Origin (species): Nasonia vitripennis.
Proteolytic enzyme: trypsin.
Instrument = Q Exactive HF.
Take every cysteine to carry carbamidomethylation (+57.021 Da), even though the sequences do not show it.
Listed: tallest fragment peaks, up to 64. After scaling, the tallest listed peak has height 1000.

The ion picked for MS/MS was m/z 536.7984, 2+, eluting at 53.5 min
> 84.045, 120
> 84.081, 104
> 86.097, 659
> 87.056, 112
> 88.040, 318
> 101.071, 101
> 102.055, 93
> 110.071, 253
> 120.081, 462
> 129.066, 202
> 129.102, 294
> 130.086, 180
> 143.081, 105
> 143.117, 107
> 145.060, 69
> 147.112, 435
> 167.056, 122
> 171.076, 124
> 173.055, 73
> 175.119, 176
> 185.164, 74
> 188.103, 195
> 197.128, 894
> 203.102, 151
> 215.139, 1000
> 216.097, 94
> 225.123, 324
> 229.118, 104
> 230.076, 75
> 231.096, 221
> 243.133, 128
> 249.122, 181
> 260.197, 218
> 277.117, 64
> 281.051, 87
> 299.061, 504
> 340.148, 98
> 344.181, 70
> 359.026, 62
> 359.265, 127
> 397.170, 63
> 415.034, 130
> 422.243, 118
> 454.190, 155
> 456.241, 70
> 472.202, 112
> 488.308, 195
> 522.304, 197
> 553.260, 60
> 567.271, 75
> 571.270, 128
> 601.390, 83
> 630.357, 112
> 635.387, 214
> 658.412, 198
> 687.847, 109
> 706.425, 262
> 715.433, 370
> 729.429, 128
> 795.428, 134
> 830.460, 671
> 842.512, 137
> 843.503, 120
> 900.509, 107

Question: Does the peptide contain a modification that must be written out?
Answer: No, nothing to report.

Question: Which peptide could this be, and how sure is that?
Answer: EIDGGLEVIK (high)

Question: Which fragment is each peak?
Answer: 84.05: immonium E-H2O | 84.08: immonium K-NH3 | 86.10: immonium L/I | 88.04: immonium D | 102.06: a1 | 129.10: y1-H2O | 130.09: y1-NH3 | 145.06: int DG-CO | 147.11: y1 | 173.06: int DG | 215.14: a2 | 225.12: b2-H2O | 229.12: int ID | 230.08: int DGG | 243.13: b2 | 260.20: y2 | 340.15: b3-H2O | 359.27: y3 | 397.17: b4-H2O | 454.19: b5-H2O | 472.20: b5 | 488.31: y4 | 567.27: b6-H2O | 601.39: y5 | 658.41: y6 | 715.43: y7 | 830.46: y8
Likely co-fragmented peptide: NTQDFTGHALALYR/3 at m/z 536.27, with 175.12: y1 | 216.10: b2 | 522.30: y4 | 635.39: y5 | 706.43: y6 | 900.51: y8